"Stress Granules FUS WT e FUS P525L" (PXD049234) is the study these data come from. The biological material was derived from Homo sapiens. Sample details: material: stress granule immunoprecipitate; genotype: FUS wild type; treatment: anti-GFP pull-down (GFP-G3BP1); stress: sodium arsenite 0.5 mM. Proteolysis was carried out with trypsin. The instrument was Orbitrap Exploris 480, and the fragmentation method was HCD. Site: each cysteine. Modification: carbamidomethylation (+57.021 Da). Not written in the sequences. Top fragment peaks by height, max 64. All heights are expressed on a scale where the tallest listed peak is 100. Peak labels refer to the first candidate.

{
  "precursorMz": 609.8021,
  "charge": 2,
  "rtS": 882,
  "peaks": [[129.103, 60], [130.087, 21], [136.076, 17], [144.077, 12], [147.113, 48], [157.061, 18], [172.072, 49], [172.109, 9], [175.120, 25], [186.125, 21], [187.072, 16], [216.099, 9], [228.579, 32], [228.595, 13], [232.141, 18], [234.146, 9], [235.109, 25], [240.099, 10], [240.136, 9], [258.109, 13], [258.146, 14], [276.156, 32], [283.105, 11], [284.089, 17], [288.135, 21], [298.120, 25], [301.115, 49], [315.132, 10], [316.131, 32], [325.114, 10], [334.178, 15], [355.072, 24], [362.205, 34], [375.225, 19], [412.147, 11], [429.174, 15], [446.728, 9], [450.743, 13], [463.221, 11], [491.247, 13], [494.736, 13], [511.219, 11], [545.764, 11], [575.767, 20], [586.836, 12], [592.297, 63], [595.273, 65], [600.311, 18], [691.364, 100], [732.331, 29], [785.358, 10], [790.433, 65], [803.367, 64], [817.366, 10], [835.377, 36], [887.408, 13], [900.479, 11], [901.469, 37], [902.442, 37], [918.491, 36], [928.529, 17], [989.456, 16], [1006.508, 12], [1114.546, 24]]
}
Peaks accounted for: y1+ +K at 147.113, y3+ +SQ at 362.205, y4+ +E at 491.247, y5+ +T at 592.297, y6+ +V at 691.364, y7+ +V at 790.433, y8+ +Q at 918.491, b2+ +NG at 172.072, b3+ +E at 301.115, b4+ +Q at 429.174, y1-H2O+ at 129.103, y1-NH3+ at 130.087, y2-NH3+ at 258.146, y5-NH3++ at 288.135, y8-H2O+ at 900.479, y8-NH3+ at 901.469, y8-H2O++ at 450.743, b3-H2O+ at 283.105, b3-NH3+ at 284.089, b4-NH3+ at 412.147, b5-NH3+ at 511.219, a2+ at 144.077, int GE at 187.072, int SQ at 216.099, int EQ-H2O at 240.099, int EQ at 258.109, int GEQ at 315.132
Suggested sequence: NGEQVVTESQK [near certain, 99%]
Theoretical neutral mass: 1217.5888 Da
Explained intensity: 50%
Bond coverage: 8 of 10
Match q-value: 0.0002
Protein: Isoform 2 of Peripherin (PRPH, P41219-2)
Taxon: Homo sapiens
Order taken from the database: N1-G2, S9-Q10